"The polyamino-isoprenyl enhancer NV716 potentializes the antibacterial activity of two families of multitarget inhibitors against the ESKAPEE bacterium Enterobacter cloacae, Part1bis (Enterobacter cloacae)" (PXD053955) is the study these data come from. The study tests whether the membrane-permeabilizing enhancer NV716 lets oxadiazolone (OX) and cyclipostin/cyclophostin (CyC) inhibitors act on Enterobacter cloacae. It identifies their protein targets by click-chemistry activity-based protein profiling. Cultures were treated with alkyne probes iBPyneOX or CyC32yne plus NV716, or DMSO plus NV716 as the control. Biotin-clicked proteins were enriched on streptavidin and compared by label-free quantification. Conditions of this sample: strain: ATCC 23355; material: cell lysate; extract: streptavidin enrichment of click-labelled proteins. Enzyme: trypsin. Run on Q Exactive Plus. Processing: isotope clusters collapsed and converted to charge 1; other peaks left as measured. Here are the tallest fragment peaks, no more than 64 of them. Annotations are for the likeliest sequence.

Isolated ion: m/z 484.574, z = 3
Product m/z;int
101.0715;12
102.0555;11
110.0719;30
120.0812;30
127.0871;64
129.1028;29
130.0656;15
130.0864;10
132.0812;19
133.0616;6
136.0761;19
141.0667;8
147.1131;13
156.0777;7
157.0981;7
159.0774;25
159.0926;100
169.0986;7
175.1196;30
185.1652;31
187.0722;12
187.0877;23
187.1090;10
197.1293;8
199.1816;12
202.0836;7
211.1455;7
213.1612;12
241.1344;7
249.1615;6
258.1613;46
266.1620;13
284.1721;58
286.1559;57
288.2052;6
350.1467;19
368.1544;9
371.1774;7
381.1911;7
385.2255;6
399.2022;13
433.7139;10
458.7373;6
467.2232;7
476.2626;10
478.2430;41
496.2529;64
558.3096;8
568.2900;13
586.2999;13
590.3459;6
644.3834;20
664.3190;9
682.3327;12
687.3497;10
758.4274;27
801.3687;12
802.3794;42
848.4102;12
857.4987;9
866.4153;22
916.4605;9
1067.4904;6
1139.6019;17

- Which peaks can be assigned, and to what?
  147.1131 y1, 284.1721 y2, 399.2022 y3, 496.2529 y4, 682.3327 y5, 866.4153 y7, 433.7139 y7++, 1067.4904 y9, 286.1559 b2, 385.2255 b3, 586.2999 b5, 129.1028 y1-H2O, 130.0864 y1-NH3, 266.1620 y2-H2O, 381.1911 y3-H2O, 478.2430 y4-H2O, 848.4102 y7-H2O, 568.2900 b5-H2O, 258.1613 a2, 169.0986 internal-VS-H2O, 187.1090 internal-VS, 202.0836 internal-SN, 350.1467 internal-PN[+0.9840]H, 110.0719 immonium H, 159.0926 immonium W

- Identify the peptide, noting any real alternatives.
  VWVSNPSWPN[+0.9840]HK
Reliability: firm, 99%

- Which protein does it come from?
  Aminotransferase (HWQ14_19620, A0A7H8UIM2), residues 123 to 134 (other genes whose proteins hold it: 9).

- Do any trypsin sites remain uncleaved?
  None present.

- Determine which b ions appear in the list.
  b2, b3 and b5.